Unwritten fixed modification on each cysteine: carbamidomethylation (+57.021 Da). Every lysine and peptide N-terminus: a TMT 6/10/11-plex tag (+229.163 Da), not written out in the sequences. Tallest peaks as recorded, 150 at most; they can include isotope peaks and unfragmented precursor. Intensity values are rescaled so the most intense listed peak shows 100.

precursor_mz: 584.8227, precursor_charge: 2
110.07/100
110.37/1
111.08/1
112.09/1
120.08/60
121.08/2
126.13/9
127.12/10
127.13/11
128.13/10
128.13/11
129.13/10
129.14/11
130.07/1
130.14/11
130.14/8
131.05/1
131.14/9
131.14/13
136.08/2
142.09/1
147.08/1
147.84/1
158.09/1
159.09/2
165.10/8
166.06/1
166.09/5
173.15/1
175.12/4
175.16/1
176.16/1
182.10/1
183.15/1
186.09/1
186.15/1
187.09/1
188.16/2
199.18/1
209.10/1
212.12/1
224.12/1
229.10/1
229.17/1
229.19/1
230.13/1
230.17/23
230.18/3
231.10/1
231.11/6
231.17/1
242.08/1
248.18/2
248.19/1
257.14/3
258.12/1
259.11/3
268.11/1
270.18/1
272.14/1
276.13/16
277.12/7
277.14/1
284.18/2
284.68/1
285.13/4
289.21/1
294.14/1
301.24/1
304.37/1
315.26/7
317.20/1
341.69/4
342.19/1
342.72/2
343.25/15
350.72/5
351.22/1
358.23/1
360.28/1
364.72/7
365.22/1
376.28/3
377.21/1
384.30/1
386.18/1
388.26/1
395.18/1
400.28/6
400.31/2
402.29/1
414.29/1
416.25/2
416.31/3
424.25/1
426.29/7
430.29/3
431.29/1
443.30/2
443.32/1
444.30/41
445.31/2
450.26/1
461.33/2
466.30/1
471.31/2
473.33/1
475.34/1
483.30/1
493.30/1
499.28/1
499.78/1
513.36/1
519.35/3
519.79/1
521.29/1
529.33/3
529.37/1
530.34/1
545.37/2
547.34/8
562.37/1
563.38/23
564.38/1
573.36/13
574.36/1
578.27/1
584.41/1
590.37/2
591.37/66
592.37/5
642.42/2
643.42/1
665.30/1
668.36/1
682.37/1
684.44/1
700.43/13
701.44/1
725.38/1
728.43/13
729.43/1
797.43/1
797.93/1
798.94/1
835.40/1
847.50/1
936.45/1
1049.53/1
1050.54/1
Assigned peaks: 166.09 y1 +F | 294.14 y2 +Q | 578.27 y4 +HF | 343.25 b1 +L | 444.30 b2 +T | 591.37 b3 +F | 728.43 b4 +H | 364.72 b4++ | 276.13 y2-H2O | 277.12 y2-NH3 | 426.29 b2-H2O | 573.36 b3-H2O | 315.26 a1 | 416.31 a2 | 563.38 a3 | 700.43 a4 | 257.14 int. FH-CO | 285.13 int. FH | 386.18 int. TFH | 110.07 imm. H | 120.08 imm. F | 230.17 cleaved tag | 126.13 reporter ion | 127.12 reporter ion | 127.13 reporter ion | 128.13 reporter ion | 128.13 reporter ion | 129.13 reporter ion | 129.14 reporter ion | 130.14 reporter ion | 130.14 reporter ion | 131.14 reporter ion | 131.14 reporter ion | 111.08 imm. H isotope | 121.08 imm. F isotope | 277.14 y2-H2O isotope | 365.22 b4++ isotope | 445.31 b2 isotope | 564.38 a3 isotope | 574.36 b3-H2O isotope | 592.37 b3 isotope | 701.44 a4 isotope | 729.43 b4 isotope
Suggested sequence: LTFHFQF - almost certain
Modifications: only the fixed ones
Monoisotopic mass: 1167.6280 Da
Intensity explained: 79%
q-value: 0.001
Taxon: Homo sapiens
Precursor neutral mass: 1167.631 Da

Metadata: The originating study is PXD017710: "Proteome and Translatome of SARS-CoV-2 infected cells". The specimen is from Homo sapiens. Peptides were generated by digestion with trypsin. For these measurements the instrument was Q Exactive HF and fragmentation was done by HCD.